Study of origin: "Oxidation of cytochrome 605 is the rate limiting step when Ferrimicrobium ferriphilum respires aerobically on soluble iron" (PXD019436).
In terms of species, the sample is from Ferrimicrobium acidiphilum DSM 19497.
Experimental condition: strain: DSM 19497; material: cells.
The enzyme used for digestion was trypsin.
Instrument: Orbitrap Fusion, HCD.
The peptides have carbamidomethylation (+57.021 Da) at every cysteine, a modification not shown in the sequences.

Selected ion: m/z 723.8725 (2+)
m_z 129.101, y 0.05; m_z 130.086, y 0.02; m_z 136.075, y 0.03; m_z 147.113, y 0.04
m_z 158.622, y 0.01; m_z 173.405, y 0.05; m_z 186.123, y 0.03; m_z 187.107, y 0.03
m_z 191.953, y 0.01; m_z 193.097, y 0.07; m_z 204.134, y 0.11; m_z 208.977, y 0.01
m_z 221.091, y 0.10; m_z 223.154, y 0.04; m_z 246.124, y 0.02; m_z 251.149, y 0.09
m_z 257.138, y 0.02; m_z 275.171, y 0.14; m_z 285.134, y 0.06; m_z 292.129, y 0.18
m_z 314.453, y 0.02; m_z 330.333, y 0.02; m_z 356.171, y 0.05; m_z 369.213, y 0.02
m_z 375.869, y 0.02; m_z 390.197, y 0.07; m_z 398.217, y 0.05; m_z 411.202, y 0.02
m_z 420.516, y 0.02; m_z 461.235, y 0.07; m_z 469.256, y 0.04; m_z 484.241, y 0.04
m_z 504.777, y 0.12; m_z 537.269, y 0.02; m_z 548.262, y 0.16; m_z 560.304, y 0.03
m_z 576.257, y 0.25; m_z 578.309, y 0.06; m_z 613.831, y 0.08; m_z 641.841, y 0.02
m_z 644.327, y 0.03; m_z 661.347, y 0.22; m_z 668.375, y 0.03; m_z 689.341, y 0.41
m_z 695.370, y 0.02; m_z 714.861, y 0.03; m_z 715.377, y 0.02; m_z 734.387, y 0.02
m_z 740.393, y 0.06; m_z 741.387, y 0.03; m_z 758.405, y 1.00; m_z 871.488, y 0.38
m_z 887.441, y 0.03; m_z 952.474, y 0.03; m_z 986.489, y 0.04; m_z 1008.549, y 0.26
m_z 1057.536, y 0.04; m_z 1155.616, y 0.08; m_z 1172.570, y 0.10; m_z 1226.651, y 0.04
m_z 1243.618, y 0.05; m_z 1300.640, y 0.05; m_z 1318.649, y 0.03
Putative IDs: {"GYAFHLPTVADAGK": 0.99}
Mods: none
Chemical formula: C67H99N17O19
Theoretical neutral mass: 1445.7303 Da
Precursor error: +0.1 ppm
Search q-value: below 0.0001
Order not shown by the fragments: G1-Y2
Marked peaks: 129.101 -> y1-H2O+; 130.086 -> y1-NH3+; 136.075 -> imm. Y; 147.113 -> y1+; 186.123 -> y2-H2O+; 187.107 -> y2-NH3+; 193.097 -> a2+; 204.134 -> y2+; 221.091 -> b2+; 223.154 -> internal-HL-CO; 251.149 -> internal-HL; 257.138 -> internal-FH-CO; 275.171 -> y3+; 285.134 -> internal-FH; 292.129 -> b3+; 356.171 -> internal-AFH; 369.213 -> internal-PTVA; 390.197 -> y4+; 398.217 -> internal-FHL; 461.235 -> y5+; 469.256 -> internal-AFHL; 484.241 -> internal-PTVAD; 504.777 -> y10++; 548.262 -> a5+; 560.304 -> y6+; 576.257 -> b5+; 578.309 -> y11++; 613.831 -> y12++; 644.327 -> y7-NH3+; 661.347 -> y7+; 689.341 -> b6+; 714.861 -> precursor-H2O++; 740.393 -> y8-H2O+; 758.405 -> y8+; 871.488 -> y9+; 887.441 -> b8+; 1008.549 -> y10+; 1057.536 -> b10+; 1155.616 -> y11+; 1172.570 -> b11+; 1226.651 -> y12+; 1243.618 -> b12+; 1300.640 -> b13+